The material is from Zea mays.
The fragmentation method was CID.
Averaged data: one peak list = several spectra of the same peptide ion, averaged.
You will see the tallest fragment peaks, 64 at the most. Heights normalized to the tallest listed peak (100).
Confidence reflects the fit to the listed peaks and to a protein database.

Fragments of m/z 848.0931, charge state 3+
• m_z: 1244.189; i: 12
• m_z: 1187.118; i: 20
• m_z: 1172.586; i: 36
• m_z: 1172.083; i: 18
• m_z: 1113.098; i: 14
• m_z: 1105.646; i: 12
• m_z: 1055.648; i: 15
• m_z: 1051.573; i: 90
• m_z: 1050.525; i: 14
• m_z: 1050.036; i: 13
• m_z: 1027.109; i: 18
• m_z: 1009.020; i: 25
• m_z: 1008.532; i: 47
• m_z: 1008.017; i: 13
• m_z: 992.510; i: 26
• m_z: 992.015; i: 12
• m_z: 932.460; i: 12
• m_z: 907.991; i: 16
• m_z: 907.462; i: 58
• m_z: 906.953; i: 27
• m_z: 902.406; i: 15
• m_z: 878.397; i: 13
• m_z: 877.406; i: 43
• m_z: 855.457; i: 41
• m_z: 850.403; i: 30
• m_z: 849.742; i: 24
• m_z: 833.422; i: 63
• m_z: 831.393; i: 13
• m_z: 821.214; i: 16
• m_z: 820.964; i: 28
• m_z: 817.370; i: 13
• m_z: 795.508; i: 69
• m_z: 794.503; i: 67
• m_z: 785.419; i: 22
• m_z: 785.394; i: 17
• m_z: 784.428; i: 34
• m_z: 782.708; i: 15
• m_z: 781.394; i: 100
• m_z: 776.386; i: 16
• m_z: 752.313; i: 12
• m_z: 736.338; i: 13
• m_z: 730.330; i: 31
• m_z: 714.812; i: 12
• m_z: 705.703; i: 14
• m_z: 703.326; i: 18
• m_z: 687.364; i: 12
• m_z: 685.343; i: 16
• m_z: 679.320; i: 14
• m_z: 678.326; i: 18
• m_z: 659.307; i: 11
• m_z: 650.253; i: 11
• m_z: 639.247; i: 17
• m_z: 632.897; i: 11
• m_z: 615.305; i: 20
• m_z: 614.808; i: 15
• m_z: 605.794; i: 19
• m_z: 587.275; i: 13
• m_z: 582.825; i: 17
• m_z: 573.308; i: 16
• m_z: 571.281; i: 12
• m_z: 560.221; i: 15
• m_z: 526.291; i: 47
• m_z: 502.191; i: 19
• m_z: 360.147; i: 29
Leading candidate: AEPFDGIFPQM[+15.9949]ELPVAVSSQVHK
Posterior probability: 0.90
PTMs: oxidation on M11 | Chemical formula: C115H176N28O35S | Bond coverage: 9 of 22
Peak annotations: y6 685.343; y7 784.428; y8 855.457; y10 1051.573; y10(2+) 526.291; y11(2+) 582.825; y15(2+) 833.422; y16(2+) 906.953; y18(2+) 992.015; y21(3+) 781.394; b5 560.221; b7 730.330; b8 877.406; y14-NH3(2+) 776.386; int PFD 360.147; int PQM[+15.9949]E 502.191; y7+i 785.419; b8+i 878.397; y16(2+)+i 907.462; y18(2+)+i 992.510